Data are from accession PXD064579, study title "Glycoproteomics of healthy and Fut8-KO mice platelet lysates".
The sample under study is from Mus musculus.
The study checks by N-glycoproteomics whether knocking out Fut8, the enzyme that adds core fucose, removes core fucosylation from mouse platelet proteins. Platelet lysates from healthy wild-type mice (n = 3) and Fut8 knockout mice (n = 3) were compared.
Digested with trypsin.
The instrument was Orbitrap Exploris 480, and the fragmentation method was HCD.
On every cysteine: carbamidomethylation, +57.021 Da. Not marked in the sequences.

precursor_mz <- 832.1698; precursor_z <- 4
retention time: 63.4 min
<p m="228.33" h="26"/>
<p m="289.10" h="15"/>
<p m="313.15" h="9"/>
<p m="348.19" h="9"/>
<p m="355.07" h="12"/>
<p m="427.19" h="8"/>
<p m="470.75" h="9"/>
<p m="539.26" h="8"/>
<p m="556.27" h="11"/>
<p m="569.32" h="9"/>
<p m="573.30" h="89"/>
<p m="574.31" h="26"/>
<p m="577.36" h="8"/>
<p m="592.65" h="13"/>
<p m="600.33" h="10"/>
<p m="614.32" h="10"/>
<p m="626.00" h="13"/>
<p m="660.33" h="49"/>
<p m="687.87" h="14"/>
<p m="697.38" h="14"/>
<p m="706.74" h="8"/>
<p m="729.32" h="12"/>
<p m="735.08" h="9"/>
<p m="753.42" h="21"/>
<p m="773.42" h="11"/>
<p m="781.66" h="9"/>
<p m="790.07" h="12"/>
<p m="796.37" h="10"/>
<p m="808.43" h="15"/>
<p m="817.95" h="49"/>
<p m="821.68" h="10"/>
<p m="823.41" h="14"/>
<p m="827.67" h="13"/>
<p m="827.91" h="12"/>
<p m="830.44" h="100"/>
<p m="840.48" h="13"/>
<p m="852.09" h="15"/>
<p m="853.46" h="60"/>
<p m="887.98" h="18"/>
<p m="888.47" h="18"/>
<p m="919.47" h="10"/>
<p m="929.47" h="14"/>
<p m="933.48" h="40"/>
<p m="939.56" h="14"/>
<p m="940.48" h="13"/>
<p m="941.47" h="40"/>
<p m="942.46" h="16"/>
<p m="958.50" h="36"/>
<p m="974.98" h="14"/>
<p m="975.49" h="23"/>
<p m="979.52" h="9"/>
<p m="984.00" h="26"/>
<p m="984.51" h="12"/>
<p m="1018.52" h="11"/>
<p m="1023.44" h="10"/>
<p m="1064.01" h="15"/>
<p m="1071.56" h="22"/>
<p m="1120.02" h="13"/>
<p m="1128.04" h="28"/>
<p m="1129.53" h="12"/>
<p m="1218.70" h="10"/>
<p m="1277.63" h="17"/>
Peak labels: 289.10: int CQ, 313.15: int SPQ, 348.19: y3, 427.19: int SPQN, 470.75: y9-H2O²⁺, 556.27: y5-NH3, 569.32: b17³⁺, 573.30: y5, 600.33: y11²⁺, 614.32: b6, 660.33: y6, 687.87: b14-H2O²⁺, 753.42: b15²⁺, 773.42: y7, 790.07: b22³⁺, 796.37: y22³⁺, 817.95: b16²⁺, 827.67: parent-H2O⁴⁺, 827.91: parent-NH3⁴⁺, 830.44: y8, 840.48: b8, 853.46: b17²⁺, 933.48: b18²⁺, 939.56: b9, 940.48: y9-H2O, 941.47: y9-NH3, 958.50: y9, 974.98: b19-H2O²⁺, 975.49: b19-NH3²⁺, 984.00: b19²⁺, 1018.52: y28³⁺, 1064.01: b20²⁺, 1071.56: y10, 1128.04: b21²⁺, 1218.70: b12
Top candidate: SKGNNILIVAHASSLEACTCQLQGLSPQNSK (very high)
Modifications: only the fixed ones
Monoisotopic mass: 3324.6555 Da
Share of listed intensity explained: 70%
Cleavages seen: 18 of 30
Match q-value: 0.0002
Order not fixed by the main ion series: S1-G3, N4-I6, A10-A12, S13-L15, P27-Q28, N29-K31